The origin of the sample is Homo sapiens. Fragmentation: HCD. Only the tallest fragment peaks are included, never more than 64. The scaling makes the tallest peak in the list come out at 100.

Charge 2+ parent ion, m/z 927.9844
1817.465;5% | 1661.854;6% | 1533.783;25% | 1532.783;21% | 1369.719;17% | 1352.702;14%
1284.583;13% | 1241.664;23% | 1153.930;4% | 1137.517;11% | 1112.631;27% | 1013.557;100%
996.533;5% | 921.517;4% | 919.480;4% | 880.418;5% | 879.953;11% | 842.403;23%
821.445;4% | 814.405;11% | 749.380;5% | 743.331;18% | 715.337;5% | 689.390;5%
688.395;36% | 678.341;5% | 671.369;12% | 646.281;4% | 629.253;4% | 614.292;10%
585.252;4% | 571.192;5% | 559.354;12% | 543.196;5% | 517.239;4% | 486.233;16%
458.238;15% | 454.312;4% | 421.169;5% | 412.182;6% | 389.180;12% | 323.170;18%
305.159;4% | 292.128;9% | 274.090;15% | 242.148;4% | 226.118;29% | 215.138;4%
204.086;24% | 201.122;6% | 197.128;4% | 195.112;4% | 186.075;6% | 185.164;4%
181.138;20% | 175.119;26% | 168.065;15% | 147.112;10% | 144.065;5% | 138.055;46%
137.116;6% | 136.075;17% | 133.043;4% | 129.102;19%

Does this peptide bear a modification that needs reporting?
Nope.

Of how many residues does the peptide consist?
A total of 16 residues.

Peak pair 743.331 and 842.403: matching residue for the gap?
Gap of 99.072 observed, consistent with residue mass 99.068 for valine (V).

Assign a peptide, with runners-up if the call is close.
1) PPQYQEVPLDEAVTLR [almost certain]

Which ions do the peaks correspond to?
{"136.08": "imm. Y", "175.12": "y1", "195.11": "b2", "197.13": "internal VP", "201.12": "internal VT", "215.14": "internal TL", "226.12": "internal PQ", "292.13": "internal QY", "305.16": "b3-H2O", "323.17": "b3", "389.18": "internal PQY", "421.17": "internal YQE", "458.24": "a4", "486.23": "b4", "517.24": "internal PQYQ", "559.35": "y5", "614.29": "b5", "646.28": "internal PQYQE", "671.37": "y6-NH3", "688.40": "y6", "715.34": "a6", "743.33": "b6", "814.41": "a7", "842.40": "b7", "996.53": "y9-NH3", "1013.56": "y9", "1112.63": "y10", "1241.66": "y11", "1352.70": "y12-NH3", "1369.72": "y12", "1532.78": "y13", "1533.78": "y13 M+1"}

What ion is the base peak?
The peak at m/z 1013.557 is assigned to y9, which represents the last 9 residues (PLDEAVTLR), charge 1+.

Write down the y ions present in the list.
y1, y5, y6, y9, y10, y11, y12 and y13.

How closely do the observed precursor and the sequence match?
Using the theoretical m/z of 927.9834, one obtains an error of +1.0 ppm.

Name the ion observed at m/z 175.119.
The peak at m/z 175.119 comes from y1, that is, the last residue (R), charge 1+.